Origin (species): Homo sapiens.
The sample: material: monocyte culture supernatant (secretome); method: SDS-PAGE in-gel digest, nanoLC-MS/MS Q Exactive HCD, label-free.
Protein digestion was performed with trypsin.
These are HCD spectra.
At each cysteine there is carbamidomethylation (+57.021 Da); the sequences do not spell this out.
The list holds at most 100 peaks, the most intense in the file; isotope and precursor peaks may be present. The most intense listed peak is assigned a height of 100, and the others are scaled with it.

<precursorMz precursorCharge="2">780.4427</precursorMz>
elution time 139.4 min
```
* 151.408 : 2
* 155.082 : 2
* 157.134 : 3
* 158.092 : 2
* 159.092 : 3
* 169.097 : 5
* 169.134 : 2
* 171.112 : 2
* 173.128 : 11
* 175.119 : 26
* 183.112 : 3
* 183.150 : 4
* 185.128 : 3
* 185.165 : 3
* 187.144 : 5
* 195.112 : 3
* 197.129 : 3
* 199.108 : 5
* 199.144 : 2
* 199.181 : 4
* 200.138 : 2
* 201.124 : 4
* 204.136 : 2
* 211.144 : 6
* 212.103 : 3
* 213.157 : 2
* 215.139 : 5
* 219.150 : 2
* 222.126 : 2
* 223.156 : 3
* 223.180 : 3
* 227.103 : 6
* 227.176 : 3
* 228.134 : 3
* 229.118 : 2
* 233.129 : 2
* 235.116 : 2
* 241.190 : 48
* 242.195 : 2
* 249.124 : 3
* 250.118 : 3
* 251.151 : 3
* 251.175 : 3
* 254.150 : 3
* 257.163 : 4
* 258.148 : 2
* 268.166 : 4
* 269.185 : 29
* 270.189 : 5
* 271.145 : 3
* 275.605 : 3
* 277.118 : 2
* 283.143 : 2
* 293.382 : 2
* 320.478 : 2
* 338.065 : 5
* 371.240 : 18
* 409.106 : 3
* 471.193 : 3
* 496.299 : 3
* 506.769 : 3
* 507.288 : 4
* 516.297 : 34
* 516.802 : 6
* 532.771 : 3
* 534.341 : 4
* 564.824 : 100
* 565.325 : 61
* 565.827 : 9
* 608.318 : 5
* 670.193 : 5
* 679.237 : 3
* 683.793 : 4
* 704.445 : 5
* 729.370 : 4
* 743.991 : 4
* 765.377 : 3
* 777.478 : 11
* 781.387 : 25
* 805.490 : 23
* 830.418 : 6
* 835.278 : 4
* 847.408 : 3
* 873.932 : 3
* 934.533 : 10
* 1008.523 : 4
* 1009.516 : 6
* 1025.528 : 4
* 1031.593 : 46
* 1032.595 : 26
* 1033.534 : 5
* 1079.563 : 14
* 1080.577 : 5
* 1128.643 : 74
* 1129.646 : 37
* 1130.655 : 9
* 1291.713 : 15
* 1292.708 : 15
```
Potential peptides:
1) (ac)-LLYPPETGLFLVR	0.99
Modifications: acetylation on the N-terminus; Error: -3.2 ppm; Matched intensity: 69%; Cleavages seen: 8 of 12; Protein match: Tyrosine-protein kinase CSK (CSK, P41240); Residues: 95-107; Species: Homo sapiens; Precursor neutral mass: 1558.871 Da; Stretches of unproven order: L1-L2, G8-L9, F10-V12
Ion assignments:
564.824  y10²⁺
1128.643  y10
565.325  y10²⁺ M+1
241.190  a2
1031.593  y9
1129.646  y10 M+1
516.297  y9²⁺
269.185  b2
175.119  y1
1032.595  y9 M+1
805.490  y7
1291.713  y11
1292.708  y11 M+1
934.533  y8
565.827  y10²⁺ M+2
1130.655  y10 M+2
227.103  internal PE
516.802  y9²⁺ M+1
704.445  y6
270.189  b2 M+1
199.108  internal PE-CO
534.341  y4
257.163  y2-NH3
507.288  y9-H2O²⁺
251.175  b2-H2O
185.165  internal LV-CO
195.112  internal PP
242.195  a2 M+1
171.112  internal GL
158.092  y1-NH3
213.157  internal LV